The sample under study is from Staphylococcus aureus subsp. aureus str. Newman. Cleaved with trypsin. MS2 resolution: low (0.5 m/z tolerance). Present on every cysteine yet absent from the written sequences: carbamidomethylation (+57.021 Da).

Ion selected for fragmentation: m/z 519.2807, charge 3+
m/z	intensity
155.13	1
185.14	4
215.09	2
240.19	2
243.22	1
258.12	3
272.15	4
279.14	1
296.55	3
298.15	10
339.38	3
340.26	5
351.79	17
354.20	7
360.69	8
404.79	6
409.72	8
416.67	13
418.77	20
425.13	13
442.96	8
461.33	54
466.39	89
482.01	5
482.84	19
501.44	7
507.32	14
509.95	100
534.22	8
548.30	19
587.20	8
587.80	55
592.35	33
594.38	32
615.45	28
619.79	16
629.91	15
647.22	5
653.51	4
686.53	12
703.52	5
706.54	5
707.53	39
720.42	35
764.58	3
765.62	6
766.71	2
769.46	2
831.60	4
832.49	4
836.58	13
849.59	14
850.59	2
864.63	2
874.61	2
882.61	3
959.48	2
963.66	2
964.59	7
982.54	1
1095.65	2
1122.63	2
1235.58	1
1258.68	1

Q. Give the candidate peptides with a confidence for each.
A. K[+8.0142]ITDAGIEQMYIR[+10.0083]
Reliability: very strong
Lower-ranked matches: none in contention

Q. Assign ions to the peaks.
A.
185.14 y1
461.33 y3
592.35 y4
720.42 y5
360.69 y5(2+)
849.59 y6
425.13 y6(2+)
482.01 y7(2+)
509.95 y8(2+)
466.39 b4
594.38 b6
707.53 b7
354.20 b7(2+)
836.58 b8
418.77 b8(2+)
964.59 b9
482.84 b9(2+)
1095.65 b10
548.30 b10(2+)
1258.68 b11
629.91 b11(2+)
686.53 b12(2+)
703.52 y5-17
832.49 y6-17
501.44 y8-18(2+)
409.72 b8-18(2+)
298.15 y2 or b6(2+)
416.67 y6-18(2+) or y6-17(2+)
850.59 y6+i

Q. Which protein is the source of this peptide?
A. DNA-directed RNA polymerase subunit beta' (rpoC, P0C1T4), residues 879 to 891; the same sequence is also encoded elsewhere (other genes: 1).